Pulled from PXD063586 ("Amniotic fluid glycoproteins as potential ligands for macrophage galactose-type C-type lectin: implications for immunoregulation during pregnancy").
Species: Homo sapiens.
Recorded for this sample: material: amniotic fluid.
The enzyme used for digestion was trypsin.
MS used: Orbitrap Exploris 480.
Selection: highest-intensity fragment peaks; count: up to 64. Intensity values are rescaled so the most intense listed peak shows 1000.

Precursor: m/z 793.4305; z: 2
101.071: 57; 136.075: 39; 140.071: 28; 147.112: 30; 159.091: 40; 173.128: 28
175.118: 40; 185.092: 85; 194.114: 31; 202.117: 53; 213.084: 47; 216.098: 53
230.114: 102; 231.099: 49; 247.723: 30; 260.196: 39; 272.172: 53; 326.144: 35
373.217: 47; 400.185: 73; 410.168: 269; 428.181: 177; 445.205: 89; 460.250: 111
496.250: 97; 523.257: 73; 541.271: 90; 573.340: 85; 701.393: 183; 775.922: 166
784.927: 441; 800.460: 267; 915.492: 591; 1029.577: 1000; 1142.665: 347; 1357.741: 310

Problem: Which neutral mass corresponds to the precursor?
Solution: 1584.846 Da, found by subtracting 1.00728 from the m/z and multiplying the difference by 2.

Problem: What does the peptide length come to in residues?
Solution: 14 amino acid residues.

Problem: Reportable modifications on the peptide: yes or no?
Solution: No, nothing to report.

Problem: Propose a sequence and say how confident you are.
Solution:
#1 QTNTIIDVQISTPR 99%

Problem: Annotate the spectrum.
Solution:
101.07 → a1
175.12 → y1
202.12 → a2
213.08 → b2-NH3
216.10 → internal-TN
230.11 → b2
272.17 → y2
326.14 → b3-H2O
373.22 → y3
428.18 → b4-NH3
445.21 → b4
460.25 → y4
541.27 → b5-NH3
573.34 → y5
701.39 → y6
784.93 → precursor-NH3++
800.46 → y7
915.49 → y8